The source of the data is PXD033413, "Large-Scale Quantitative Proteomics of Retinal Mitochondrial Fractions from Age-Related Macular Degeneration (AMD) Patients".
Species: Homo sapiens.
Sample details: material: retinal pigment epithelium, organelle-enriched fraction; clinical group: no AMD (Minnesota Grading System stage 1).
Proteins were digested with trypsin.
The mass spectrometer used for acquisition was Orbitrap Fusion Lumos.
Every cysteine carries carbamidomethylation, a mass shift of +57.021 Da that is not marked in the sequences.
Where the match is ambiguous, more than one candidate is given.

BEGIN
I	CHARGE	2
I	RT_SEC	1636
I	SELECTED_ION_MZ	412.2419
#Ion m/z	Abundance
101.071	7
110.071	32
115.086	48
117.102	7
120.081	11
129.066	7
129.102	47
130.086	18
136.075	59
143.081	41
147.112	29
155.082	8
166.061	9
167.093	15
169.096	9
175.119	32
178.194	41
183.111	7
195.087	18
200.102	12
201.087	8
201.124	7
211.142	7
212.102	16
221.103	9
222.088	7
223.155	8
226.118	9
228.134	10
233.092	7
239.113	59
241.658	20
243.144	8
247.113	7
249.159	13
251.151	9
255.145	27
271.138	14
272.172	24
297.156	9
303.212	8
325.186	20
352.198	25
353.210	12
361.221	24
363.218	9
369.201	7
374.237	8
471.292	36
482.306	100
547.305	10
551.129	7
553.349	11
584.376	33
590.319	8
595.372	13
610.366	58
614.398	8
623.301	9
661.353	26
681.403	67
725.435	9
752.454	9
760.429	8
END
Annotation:
115.09: a2
143.08: b2
175.12: y1
200.10: internal-AAG
226.12: internal-GAP
241.66: y4++
243.14: a4
255.15: y2-NH3
271.14: b4
272.17: y2
297.16: internal-AGAP
482.31: y4
553.35: y5
610.37: y6
681.40: y7
Best hit: AAAGAPLPR (confidence 99%)
Molecular formula: C36H62N12O10
Explained intensity: 38%
Bonds covered: 6 of 8
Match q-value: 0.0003
Source protein: Na(+)/H(+) exchange regulatory cofactor NHE-RF1 (NHERF1, O14745)
Protein's organism: Homo sapiens
Precursor neutral mass: 822.469 Da